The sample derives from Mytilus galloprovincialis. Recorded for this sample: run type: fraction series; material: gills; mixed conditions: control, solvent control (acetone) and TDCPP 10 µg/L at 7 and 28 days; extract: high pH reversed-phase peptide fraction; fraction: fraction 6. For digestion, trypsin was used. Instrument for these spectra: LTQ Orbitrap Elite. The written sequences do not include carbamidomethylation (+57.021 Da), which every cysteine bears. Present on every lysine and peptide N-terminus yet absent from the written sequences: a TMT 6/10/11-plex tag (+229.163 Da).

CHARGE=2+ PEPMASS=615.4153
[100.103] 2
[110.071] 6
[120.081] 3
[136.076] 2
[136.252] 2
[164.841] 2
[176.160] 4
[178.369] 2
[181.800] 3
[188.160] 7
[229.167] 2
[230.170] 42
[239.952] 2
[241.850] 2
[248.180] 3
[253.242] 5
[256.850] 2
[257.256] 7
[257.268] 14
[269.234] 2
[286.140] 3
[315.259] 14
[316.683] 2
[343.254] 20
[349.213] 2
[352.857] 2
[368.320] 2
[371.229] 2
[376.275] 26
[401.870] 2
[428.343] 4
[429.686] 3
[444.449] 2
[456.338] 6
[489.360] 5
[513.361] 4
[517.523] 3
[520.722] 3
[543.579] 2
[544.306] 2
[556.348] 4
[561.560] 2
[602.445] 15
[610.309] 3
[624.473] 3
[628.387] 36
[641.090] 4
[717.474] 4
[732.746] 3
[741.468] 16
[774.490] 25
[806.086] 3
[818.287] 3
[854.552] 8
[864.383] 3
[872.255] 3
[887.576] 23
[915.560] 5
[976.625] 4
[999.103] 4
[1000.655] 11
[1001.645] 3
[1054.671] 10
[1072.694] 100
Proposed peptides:
1) LLGDLLK: 0.95
PTMs: only the fixed ones | Molecular formula: C52[13C]8H106N10[15N]2O14 | Calculated monoisotopic mass: 1228.8161 Da | Mass error: -0.0 ppm | Order not fixed by the main ion series: none
What each peak is:
| m/z | ion |
|---|---|
| 376.275 | y1 +K |
| 489.360 | y2 +L |
| 602.445 | y3 +L |
| 717.474 | y4 +D |
| 774.490 | y5 +G |
| 887.576 | y6 +L |
| 343.254 | b1 +L |
| 456.338 | b2 +L |
| 513.361 | b3 +G |
| 628.387 | b4 +D |
| 741.468 | b5 +L |
| 854.552 | b6 +L |
| 315.259 | a1 |
| 428.343 | a2 |
| 286.140 | LGD internal |
| 230.170 | cleaved tag |